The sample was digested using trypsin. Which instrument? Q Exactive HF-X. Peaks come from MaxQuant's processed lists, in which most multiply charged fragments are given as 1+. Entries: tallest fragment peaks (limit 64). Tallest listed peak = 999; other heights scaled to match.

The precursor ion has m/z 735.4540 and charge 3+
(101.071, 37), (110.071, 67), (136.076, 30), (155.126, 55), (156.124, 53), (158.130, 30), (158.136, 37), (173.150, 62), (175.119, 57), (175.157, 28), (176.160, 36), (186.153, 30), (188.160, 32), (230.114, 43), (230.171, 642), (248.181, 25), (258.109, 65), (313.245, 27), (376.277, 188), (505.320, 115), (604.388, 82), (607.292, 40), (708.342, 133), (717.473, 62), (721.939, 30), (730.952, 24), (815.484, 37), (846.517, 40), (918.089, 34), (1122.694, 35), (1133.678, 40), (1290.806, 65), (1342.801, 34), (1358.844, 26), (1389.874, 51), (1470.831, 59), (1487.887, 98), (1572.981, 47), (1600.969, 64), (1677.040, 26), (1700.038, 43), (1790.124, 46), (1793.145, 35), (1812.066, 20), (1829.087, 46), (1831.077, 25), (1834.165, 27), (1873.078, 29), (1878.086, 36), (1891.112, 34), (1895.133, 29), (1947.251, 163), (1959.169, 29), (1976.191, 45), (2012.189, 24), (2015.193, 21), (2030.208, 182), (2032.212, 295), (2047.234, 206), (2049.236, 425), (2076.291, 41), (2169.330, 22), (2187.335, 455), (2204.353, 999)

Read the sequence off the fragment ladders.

The uncharged mass of the precursor at m/z 735.4540 (3+) is 2203.340 Da.

Beginning at water plus a proton (19.018), read the y ions from the C-terminus:
y1 376.277: +357.259 = K(+229.16)
y2 505.320: +129.043 = E
y3 604.388: +99.068 = V
y4 717.473: +113.085 = L/I
y5 846.517: +129.044 = E
y7 1290.806: +444.289 = perhaps K(+229.16) + S (order unknown)
y8 1389.874: +99.068 = V
y10 1834.165: +444.291 = perhaps K(+229.16) + S (order unknown)
y11 1947.251: +113.086 = L/I
y12 2076.291: +129.040 = E
From the final y ion to the whole peptide (MH+): 128.06 = Q

b series, reading in from the N-terminus, initial value a proton (1.007):
b2 258.109: +257.102 = perhaps A + W, or C(+57.02) + P, or E + Q (order unknown)
b 815.484: +557.375 = a gap of unknown composition
b 1358.844: +543.360 = a gap of unknown composition
b 1487.887: +129.043 = E
b 1600.969: +113.082 = L/I
b 1700.038: +99.069 = V
b 1829.087: +129.049 = E
Taking water and the last b ion from MH+ leaves 357.25 = K(+229.16)

Result: QEL[gap 444.291]V[gap 444.289]ELVEK(tmt), incomplete where a mass is shown. Mass does not tell L from I, so L stands for either.

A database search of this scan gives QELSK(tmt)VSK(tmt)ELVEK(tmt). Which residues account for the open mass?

Gap 444.291 -> SK(tmt) (444.290)
Gap 444.289 -> SK(tmt) (444.290)
Calculated mass 2203.340 Da; observed 2203.340 Da.

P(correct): 99%
Ion assignments: 101.071 -> a1, 230.114 -> a2, 230.171 -> tag ion, 258.109 -> b2, 376.277 -> y1, 505.320 -> y2, 604.388 -> y3, 717.473 -> y4, 815.484 -> b5, 846.517 -> y5, 1290.806 -> y7, 1358.844 -> b8, 1389.874 -> y8, 1487.887 -> b9, 1572.981 -> a10, 1600.969 -> b10, 1700.038 -> b11, 1812.066 -> b12-17, 1829.087 -> b12, 1834.165 -> y10, 1947.251 -> y11, 2076.291 -> y12, 2204.353 -> precursor